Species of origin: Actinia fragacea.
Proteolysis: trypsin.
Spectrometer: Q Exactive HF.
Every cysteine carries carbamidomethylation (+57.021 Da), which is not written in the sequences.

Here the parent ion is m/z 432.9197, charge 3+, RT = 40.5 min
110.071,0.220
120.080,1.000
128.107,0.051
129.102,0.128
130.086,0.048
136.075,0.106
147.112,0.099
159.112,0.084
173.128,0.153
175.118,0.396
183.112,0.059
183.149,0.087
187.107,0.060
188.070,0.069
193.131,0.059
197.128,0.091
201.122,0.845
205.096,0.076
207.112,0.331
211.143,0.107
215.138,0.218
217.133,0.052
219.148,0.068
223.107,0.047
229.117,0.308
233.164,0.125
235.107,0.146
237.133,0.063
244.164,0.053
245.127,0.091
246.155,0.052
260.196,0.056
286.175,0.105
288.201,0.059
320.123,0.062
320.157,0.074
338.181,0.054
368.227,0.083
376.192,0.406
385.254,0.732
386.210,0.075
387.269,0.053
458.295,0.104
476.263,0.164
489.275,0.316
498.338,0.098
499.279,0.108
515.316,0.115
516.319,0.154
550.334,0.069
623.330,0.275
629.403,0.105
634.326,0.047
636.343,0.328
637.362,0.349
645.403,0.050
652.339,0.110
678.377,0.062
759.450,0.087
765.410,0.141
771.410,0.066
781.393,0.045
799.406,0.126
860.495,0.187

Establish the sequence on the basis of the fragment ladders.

Precursor m/z 432.9197 at 3+ works out to 1295.737 Da neutral mass.

y ladder as read from the C-terminus, with water plus a proton (19.018) as the base:
y1 175.118: +156.100 = R
y2 288.201: +113.083 = L/I
y3 385.254: +97.053 = P
y4 498.338: +113.084 = L/I
y5 645.403: +147.065 = F
y6 759.450: +114.047 = N
y7 860.495: +101.045 = T
Last y ion to MH+: 436.25 = a stretch of undetermined residues

We read the b series from the N-terminus, starting from a proton (1.007):
b2 201.122: +200.115 = possibly L/I + S, or T + V (order not shown)
b 652.339: +451.217 = a stretch of undetermined residues
b 799.406: +147.067 = F

Given the precursor mass, the b ion at 201.122 and the y ion at 860.495 break bonds that are 236.13 apart: possibly H + V (order not shown)

Together the steps give <gap 200.115><gap 236.13>TNFLPLR, with each open stretch written as its mass. Leu and Ile weigh the same, so both are written L.

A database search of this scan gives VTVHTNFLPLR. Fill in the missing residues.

VT accounts for the 200.115 gap (calc. 200.116).
VH accounts for the 236.13 gap (calc. 236.127).
The whole peptide comes to 1295.735 Da, against 1295.737 measured.

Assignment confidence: high
Interpreted peaks:
120.080	F immonium
201.122	b(2)
385.254	y(3)
175.118	y(1)
110.071	H immonium
860.495	y(7)
173.128	a(2)
799.406	b(7)
652.339	b(6)
499.279	y(8)++
211.143	internal LP
498.338	y(4)
183.149	internal LP-CO
759.450	y(6)
368.227	y(3)-NH3
771.410	a(7)
237.133	internal VH
288.201	y(2)
193.131	y(3)++
183.112	b(2)-H2O
338.181	internal TVH
645.403	y(5)
634.326	b(6)-H2O
781.393	b(7)-H2O